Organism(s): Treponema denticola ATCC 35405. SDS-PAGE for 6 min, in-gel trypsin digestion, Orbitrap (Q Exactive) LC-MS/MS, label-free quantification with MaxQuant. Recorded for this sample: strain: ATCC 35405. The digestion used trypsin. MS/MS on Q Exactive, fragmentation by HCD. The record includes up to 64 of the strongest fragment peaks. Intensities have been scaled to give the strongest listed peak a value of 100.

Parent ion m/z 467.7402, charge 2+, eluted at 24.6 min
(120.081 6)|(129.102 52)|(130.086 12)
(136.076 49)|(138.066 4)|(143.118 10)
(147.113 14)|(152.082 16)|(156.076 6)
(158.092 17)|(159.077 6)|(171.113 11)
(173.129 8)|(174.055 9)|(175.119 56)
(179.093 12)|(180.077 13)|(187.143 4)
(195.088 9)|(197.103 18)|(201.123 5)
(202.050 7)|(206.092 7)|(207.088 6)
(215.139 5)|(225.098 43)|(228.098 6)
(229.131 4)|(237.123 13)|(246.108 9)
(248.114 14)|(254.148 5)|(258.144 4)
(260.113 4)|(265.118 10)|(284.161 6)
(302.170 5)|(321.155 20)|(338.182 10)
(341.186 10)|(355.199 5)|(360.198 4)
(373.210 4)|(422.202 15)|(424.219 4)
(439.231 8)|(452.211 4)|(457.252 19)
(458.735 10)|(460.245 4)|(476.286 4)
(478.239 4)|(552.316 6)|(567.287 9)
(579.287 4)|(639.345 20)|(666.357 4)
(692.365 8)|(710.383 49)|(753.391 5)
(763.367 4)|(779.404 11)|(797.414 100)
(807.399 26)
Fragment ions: 175.119 -> y1, 338.182 -> y2, 439.231 -> y3, 552.316 -> y4, 639.345 -> y5, 710.383 -> y6, 797.414 -> y7, 225.098 -> b2, 158.092 -> y1-NH3, 321.155 -> y2-NH3, 422.202 -> y3-NH3, 779.404 -> y7-H2O, 207.088 -> b2-H2O, 478.239 -> b5-H2O, 579.287 -> b6-H2O, 197.103 -> a2, 458.735 -> precursor-H2O^2+, 159.077 -> internal-SA, 173.129 -> internal-SL-CO, 187.143 -> internal-LT-CO, 201.123 -> internal-SL, 215.139 -> internal-LT, 228.098 -> internal-SAS-H2O, 237.123 -> internal-TY-CO, 246.108 -> internal-SAS, 265.118 -> internal-TY, 284.161 -> internal-SLT-H2O, 302.170 -> internal-SLT, 373.210 -> internal-ASLT, 136.076 -> Y immonium
Proposed sequence: HSASLTYR
Reliability: confident, 99%
Formula: C40H63N13O13; Calculated monoisotopic mass: 933.4668 Da; Bond coverage: 7 of 7; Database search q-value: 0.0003; Protein: Capsule assembly Wzi family protein (TDE_1234, Q73NC1); Measured neutral mass: 933.466 Da; Residues whose order the peaks leave open: none